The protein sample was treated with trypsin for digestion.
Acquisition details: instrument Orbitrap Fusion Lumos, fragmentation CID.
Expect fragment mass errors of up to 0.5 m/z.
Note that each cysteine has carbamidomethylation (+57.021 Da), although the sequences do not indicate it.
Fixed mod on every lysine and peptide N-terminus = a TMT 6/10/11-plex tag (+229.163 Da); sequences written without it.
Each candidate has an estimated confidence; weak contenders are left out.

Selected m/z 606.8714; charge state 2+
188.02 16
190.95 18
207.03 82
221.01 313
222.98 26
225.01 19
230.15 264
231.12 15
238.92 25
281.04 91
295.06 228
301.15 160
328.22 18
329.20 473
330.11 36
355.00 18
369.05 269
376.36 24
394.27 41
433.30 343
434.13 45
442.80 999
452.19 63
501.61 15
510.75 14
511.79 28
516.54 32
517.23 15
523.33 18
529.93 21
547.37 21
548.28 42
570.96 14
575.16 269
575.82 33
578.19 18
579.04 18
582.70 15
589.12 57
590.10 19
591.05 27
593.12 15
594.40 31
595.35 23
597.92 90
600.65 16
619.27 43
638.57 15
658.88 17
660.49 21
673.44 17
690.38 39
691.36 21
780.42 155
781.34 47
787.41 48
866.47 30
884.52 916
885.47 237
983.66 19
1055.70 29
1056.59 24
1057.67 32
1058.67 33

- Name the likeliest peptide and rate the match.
  1. VPPAADGK: secure

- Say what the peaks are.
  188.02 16 ?
190.95 18 ?
207.03 82 ?
221.01 313 ?
222.98 26 ?
225.01 19 ?
230.15 264 ?
231.12 15 ?
238.92 25 ?
281.04 91 ?
295.06 228 ?
301.15 160 a1 or y4-H2O^2
328.22 18 ?
329.20 473 b1
330.11 36 ?
355.00 18 ?
369.05 269 ?
376.36 24 y1
394.27 41 y6^2
433.30 343 y2
434.13 45 y2 isotope
442.80 999 y7^2
452.19 63 ?
501.61 15 ?
510.75 14 ?
511.79 28 ?
516.54 32 ?
517.23 15 ?
523.33 18 ?
529.93 21 ?
547.37 21 ?
548.28 42 y3
570.96 14 ?
575.16 269 ?
575.82 33 ?
578.19 18 ?
579.04 18 ?
582.70 15 ?
589.12 57 ?
590.10 19 ?
591.05 27 ?
593.12 15 ?
594.40 31 b4
595.35 23 ?
597.92 90 prec-H2O^2
600.65 16 ?
619.27 43 y4
638.57 15 ?
658.88 17 ?
660.49 21 ?
673.44 17 ?
690.38 39 y5
691.36 21 y5 isotope
780.42 155 b6
781.34 47 b6 isotope
787.41 48 y6
866.47 30 y7-H2O
884.52 916 y7
885.47 237 y7 isotope
983.66 19 ?
1055.70 29 ?
1056.59 24 ?
1057.67 32 ?
1058.67 33 ?

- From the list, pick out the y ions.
  y1, y2, y3, y4, y5, y6 and y7.